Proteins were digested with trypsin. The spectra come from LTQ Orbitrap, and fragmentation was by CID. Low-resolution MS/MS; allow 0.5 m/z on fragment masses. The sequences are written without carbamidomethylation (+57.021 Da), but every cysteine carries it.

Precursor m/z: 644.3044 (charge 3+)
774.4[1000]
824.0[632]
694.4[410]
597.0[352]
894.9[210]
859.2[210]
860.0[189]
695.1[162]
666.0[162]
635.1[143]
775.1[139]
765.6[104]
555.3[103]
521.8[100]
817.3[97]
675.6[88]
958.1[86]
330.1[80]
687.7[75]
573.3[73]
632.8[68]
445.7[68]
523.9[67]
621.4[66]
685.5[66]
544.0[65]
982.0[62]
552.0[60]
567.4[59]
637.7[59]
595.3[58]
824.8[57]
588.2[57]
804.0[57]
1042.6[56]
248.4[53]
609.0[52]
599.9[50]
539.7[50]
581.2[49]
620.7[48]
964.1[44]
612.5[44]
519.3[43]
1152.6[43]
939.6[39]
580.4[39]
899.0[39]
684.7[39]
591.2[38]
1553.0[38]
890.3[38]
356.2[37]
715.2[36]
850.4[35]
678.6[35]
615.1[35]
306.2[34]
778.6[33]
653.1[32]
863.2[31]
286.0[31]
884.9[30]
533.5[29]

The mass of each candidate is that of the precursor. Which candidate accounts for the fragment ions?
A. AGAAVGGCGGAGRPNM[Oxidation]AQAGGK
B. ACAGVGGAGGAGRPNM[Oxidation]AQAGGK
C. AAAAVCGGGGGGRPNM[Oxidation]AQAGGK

Option C.

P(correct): 99%
Marked peaks: 552.0 -> y11^2 | 580.4 -> y12^2 | 609.0 -> y13^2 | 666.0 -> y15^2 | 694.4 -> y16^2 | 774.4 -> y17^2 | 824.0 -> y18^2 | 859.2 -> y19^2 | 894.9 -> y20^2 | 597.0 -> y20^3 | 330.1 -> b8^2 | 715.2 -> b9 | 1042.6 -> b13 | 521.8 -> b13^2